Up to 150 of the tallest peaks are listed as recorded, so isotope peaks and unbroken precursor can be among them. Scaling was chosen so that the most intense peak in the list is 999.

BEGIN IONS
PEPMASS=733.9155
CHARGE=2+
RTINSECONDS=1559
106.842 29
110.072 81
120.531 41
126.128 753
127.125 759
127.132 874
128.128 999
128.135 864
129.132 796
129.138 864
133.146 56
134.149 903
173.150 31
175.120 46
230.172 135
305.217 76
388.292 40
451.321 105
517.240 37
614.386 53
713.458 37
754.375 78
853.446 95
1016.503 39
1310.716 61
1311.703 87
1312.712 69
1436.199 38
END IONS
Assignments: 451.321 [y(1) +K[TMTpro]] | 614.386 [y(2) +Y] | 713.458 [y(3) +V] | 754.375 [b(4)] | 853.446 [b(5) +V] | 1016.503 [b(6) +Y] | 305.217 [tag ion] | 126.128 [tag reporter] | 127.125 [tag reporter] | 127.132 [tag reporter] | 128.128 [tag reporter] | 128.135 [tag reporter] | 129.132 [tag reporter] | 129.138 [tag reporter] | 133.146 [tag reporter] | 134.149 [tag reporter]
Putative IDs:
1. [TMTpro]-STTC[Carbamidomethyl]VYK[TMTpro] (85%)
Modifications: a TMTpro tag on the N-terminus, carbamidomethylation on C4 and a TMTpro tag on K7; Molecular formula: C52[13C]14H109N11[15N]4O19S; Theoretical neutral mass: 1465.8096 Da; Bond coverage: 3 of 6; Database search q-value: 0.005

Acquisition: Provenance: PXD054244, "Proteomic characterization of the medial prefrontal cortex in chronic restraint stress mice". The sample under study is from Mus musculus. Sample details: material: medial prefrontal cortex. Proteins were subjected to digestion with trypsin. The data come from Orbitrap Fusion Lumos.